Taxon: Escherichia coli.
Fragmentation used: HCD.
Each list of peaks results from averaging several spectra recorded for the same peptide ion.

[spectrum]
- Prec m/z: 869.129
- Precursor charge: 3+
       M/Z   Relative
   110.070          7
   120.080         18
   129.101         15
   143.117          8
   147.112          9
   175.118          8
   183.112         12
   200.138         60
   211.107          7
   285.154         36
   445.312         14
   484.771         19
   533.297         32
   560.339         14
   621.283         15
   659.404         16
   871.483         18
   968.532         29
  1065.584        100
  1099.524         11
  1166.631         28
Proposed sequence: NLGIELTDDQLNITPPPDVN(deam)GLKK - 0.90
Explained intensity: 89%
Cleavages seen: 10 of 23
Protein match: Catalase HPII (katE, P21179)
Protein positions: 561-584
Stretches of unproven order: N1-G3, I4-Q10, L11-I13, P17-D18, G21-K23
Annotated peaks:
- y1-H2O, 129.10
- y1, 147.11
- a2, 200.14
- b2-NH3, 211.11
- b3, 285.15
- y4, 445.31
- y9^2, 484.77
- y10^2, 533.30
- y5, 560.34
- internal PPPDVN(deam), 621.28
- y6, 659.40
- y8, 871.48
- y9, 968.53
- y10, 1065.58
- b10, 1099.52
- y11, 1166.63